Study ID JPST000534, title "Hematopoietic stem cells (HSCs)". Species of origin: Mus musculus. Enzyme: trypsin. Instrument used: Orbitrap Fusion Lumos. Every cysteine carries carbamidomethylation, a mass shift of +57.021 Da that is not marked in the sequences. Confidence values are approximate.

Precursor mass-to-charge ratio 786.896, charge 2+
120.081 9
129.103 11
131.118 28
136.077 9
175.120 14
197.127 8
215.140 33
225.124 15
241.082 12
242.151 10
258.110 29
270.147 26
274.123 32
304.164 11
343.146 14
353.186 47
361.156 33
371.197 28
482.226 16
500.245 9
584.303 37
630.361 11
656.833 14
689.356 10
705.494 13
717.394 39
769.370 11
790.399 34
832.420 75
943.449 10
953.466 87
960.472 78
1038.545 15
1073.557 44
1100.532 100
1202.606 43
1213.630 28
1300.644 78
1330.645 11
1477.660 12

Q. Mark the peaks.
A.
y1 +R: 175.120
y2 +E: 304.164
y5 +LNV: 630.361
y6 +S: 717.394
y7 +D: 832.420
y8 +Q: 960.472
y9 +L: 1073.557
y10 +E: 1202.606
y11 +Q: 1330.645
b3 +ELQ: 371.197
b4 +E: 500.245
b8: 943.449
y11-H2O(2+): 656.833
b2-H2O: 225.124
b3-H2O: 353.186
b4-H2O: 482.226
a2: 215.140
int LQ: 242.151
int QE: 258.110

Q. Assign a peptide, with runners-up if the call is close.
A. ELQELQDSLNVER (prob. 99%)

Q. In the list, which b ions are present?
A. b3, b4 and b8.

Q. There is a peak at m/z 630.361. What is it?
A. What appears at m/z 630.361 is y5, namely the last 5 residues (LNVER), charge 1+.

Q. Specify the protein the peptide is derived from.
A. Nucleoprotein TPR (Tpr, F6ZDS4), residues 1308 to 1320.